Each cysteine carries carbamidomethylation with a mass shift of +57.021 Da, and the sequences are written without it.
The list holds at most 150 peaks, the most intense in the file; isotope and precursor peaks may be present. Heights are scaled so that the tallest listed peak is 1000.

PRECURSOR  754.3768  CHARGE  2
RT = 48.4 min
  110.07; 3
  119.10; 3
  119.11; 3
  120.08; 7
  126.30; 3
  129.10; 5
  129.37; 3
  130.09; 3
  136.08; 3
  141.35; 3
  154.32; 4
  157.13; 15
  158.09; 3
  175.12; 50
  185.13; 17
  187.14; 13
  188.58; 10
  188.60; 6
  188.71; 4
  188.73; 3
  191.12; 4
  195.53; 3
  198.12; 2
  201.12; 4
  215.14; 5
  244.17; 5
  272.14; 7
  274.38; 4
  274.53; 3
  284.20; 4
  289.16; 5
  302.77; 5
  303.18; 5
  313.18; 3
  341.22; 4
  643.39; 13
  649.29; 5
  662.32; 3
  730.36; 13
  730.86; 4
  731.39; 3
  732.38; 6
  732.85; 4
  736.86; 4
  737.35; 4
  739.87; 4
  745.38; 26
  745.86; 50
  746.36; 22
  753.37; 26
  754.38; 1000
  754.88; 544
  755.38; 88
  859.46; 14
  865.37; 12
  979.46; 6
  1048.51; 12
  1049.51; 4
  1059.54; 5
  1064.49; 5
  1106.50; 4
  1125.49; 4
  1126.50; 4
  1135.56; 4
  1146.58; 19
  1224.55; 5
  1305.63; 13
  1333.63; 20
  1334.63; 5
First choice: ALQNAESEVAALNR with a sodium ion in place of a proton (+21.982 Da); the site is not settled
Chance of being right: 0.40
Other candidates: none in contention
Observed mass: 1506.739 Da
Fragment matches:
157.13: a2
158.09: y1-NH3
175.12: y1
185.13: b2
272.14: y2-NH3
289.16: y2
643.39: y6
649.29: b6
662.32: y12++
745.38: p-H2O++
745.86: p-NH3++
746.36: p-NH3++ isotope
754.38: p++
754.88: p++ isotope
755.38: p++ 2nd isotope
859.46: y8
865.37: b8
1064.49: y10-NH3
1106.50: b11
1305.63: y12-H2O
1333.63: b13
1334.63: b13 isotope

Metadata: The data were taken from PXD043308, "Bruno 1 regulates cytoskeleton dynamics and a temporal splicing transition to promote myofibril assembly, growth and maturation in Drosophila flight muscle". The sample is from Drosophila melanogaster. The sample: material: flight muscle. Proteins were subjected to digestion with trypsin. Setup: Q Exactive HF, HCD.